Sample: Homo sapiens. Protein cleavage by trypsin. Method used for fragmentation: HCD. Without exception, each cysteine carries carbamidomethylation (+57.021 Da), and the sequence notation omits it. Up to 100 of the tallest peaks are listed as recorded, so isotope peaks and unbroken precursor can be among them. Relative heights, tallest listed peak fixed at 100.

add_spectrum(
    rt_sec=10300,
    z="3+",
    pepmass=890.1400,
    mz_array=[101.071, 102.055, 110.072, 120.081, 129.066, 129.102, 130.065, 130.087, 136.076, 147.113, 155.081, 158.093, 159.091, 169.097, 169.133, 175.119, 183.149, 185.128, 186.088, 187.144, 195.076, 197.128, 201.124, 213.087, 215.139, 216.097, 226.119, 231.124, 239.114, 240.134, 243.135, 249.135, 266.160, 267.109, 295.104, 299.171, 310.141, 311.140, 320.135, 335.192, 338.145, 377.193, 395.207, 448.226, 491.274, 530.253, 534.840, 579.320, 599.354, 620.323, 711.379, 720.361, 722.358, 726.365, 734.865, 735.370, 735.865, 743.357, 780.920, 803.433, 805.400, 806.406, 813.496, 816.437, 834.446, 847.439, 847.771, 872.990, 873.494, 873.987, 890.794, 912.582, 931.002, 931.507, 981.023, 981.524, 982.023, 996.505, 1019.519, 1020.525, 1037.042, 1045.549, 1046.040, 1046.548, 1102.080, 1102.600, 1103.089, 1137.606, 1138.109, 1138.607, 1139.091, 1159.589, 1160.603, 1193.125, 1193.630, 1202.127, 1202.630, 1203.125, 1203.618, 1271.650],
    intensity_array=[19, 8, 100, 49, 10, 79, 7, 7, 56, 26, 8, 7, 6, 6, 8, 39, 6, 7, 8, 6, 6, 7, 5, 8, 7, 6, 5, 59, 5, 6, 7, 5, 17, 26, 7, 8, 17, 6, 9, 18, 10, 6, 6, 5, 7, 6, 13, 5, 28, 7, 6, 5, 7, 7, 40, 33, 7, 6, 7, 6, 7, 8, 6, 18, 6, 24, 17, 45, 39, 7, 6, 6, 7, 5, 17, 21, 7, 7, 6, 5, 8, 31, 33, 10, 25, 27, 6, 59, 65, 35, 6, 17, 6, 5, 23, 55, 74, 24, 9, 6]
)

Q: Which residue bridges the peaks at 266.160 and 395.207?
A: For a gap of 129.047, the match is glutamate (E), with residue mass 129.043.

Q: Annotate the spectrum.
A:
Q immonium: 101.07
E immonium: 102.06
H immonium: 110.07
Y immonium: 136.08
y1-NH3: 158.09
y1: 175.12
int. AI: 185.13
int. IE-CO: 215.14
int. HE-CO: 239.11
int. IE: 243.14
b2-NH3: 249.14
b2: 266.16
int. HE: 267.11
int. VQA: 299.17
int. HEA-H2O: 320.14
int. HEA: 338.15
b3-H2O: 377.19
b3: 395.21
b4-H2O: 448.23
y10^2: 534.84
b5: 579.32
y11^2: 599.35
y14^2: 780.92
y8: 813.50
y15^2: 816.44
y23^3: 847.44
y23^3 isotope: 847.77
y16^2: 872.99
y16^2 isotope: 873.49
y18^2: 981.02
y18^2 isotope: 981.52
y18^2 2nd isotope: 982.02
b9-H2O: 1019.52
b9-H2O isotope: 1020.53
y19-NH3^2: 1037.04
y19^2: 1045.55
y20^2: 1102.08
y21^2: 1137.61
y21^2 isotope: 1138.11
y21^2 2nd isotope: 1138.61
y22-H2O^2: 1193.13
y22-NH3^2: 1193.63
y22^2: 1202.13
y22^2 isotope: 1202.63
y22^2 2nd isotope: 1203.13
y22^2 3rd isotope: 1203.62

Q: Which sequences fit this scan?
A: KHEAIETDIAAYEERVQAVVAVAR (0.99)